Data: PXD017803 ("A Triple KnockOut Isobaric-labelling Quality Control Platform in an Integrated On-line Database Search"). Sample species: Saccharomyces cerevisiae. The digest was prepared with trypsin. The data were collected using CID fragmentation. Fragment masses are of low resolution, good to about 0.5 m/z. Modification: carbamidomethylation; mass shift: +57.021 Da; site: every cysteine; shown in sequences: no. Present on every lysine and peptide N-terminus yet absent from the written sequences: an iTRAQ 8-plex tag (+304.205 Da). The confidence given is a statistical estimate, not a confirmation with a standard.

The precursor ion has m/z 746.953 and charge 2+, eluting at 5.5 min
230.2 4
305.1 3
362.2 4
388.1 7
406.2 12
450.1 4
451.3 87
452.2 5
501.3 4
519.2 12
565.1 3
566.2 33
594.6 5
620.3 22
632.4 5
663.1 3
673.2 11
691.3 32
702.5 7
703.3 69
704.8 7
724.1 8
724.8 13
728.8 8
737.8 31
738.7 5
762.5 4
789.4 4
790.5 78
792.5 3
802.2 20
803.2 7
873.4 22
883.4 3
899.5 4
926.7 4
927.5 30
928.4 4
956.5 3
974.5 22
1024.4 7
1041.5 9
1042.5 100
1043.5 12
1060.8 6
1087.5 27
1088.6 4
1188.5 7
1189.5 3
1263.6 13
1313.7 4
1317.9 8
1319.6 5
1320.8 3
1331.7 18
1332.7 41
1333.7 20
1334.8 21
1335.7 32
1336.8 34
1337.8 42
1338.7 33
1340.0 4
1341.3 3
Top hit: TLTAVHDK, 99%
Molecular formula: C52[13C]14H113N17[15N]2O19
Calculated mass: 1491.8871 Da
Cleavages seen: 7 of 7
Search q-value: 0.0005
Stretches of unproven order: none
Marked peaks: y1 451.3 | y2 566.2 | y3 703.3 | y5 873.4 | y6 974.5 | y7 1087.5 | b1 406.2 | b2 519.2 | b3 620.3 | b4 691.3 | b5 790.5 | b6 927.5 | b7 1042.5 | y6-H2O 956.5 | b2-H2O 501.3 | b7-H2O 1024.4 | a5 762.5 | a6 899.5 | precursor-H2O^2+ 737.8 | y1 isotope 452.2 | b6 isotope 928.4 | b7 isotope 1043.5 | y7 isotope 1088.6